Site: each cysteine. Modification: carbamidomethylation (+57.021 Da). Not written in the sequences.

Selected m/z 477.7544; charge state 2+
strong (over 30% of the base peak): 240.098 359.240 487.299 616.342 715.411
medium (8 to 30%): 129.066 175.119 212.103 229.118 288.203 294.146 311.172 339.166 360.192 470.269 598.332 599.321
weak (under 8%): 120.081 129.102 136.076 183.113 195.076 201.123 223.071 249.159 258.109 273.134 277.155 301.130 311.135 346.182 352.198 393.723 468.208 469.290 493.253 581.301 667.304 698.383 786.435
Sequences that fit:
* [-17.0265]-QQVEQALR | 99%
Cleavages seen: 6 of 7
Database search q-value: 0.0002
Order taken from the database: Q1-Q2
Matched peaks:
175.119  y1
288.203  y2
359.240  y3
487.299  y4
616.342  y5
715.411  y6
240.098  b2
339.166  b3
468.208  b4
667.304  b6
469.290  y4-18
470.269  y4-17
598.332  y5-18
599.321  y5-17
698.383  y6-17
223.071  b2-17
212.103  a2
311.172  a3
201.123  internal VE-28
229.118  internal VE
258.109  internal EQ

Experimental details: Species in the dataset: Spodoptera frugiperda and Trichoplusia ni. Sample conditions: strain: High Five; material: cells; extract: tryptic peptides, high pH reversed-phase prefractionated; method: MaxQuant Andromeda peak list, HCD FTMS. Proteolysis was carried out with trypsin. Fragments with a clear isotope pattern were recalculated as singly charged ions.